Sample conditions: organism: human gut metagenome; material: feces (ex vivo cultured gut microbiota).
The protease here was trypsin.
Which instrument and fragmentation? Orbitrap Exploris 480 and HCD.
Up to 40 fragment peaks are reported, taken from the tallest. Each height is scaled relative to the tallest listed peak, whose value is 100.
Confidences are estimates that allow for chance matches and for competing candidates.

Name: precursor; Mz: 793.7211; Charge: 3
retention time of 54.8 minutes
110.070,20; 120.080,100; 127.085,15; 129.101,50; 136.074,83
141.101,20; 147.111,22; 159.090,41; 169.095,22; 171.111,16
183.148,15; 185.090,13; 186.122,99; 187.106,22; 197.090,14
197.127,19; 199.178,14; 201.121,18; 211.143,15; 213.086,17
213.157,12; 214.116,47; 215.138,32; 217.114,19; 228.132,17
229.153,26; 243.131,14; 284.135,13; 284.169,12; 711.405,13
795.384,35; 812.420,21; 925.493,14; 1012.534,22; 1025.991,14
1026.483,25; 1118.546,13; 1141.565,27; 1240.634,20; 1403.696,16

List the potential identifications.
NVDPWGGSYYVESLTNELAHK (prob. 90%)

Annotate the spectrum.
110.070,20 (immonium H); 120.080,100 (unknown); 127.085,15 (unknown); 129.101,50 (y1-H2O); 136.074,83 (immonium Y)
141.101,20 (unknown); 147.111,22 (y1); 159.090,41 (immonium W); 169.095,22 (unknown); 171.111,16 (unknown)
183.148,15 (unknown); 185.090,13 (internal DP-CO); 186.122,99 (a2); 187.106,22 (unknown); 197.090,14 (b2-NH3)
197.127,19 (internal LT-H2O); 199.178,14 (unknown); 201.121,18 (internal SL); 211.143,15 (unknown); 213.086,17 (internal DP)
213.157,12 (unknown); 214.116,47 (b2); 215.138,32 (internal LT); 217.114,19 (unknown); 228.132,17 (unknown)
229.153,26 (unknown); 243.131,14 (internal EL); 284.135,13 (internal PW); 284.169,12 (y2); 711.405,13 (unknown)
795.384,35 (y7-NH3); 812.420,21 (y7); 925.493,14 (y8); 1012.534,22 (y9); 1025.991,14 (y18 2+)
1026.483,25 (unknown); 1118.546,13 (unknown); 1141.565,27 (y10); 1240.634,20 (y11); 1403.696,16 (y12)

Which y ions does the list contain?
y1, y2, y7, y8, y9, y10, y11, y12 and y18.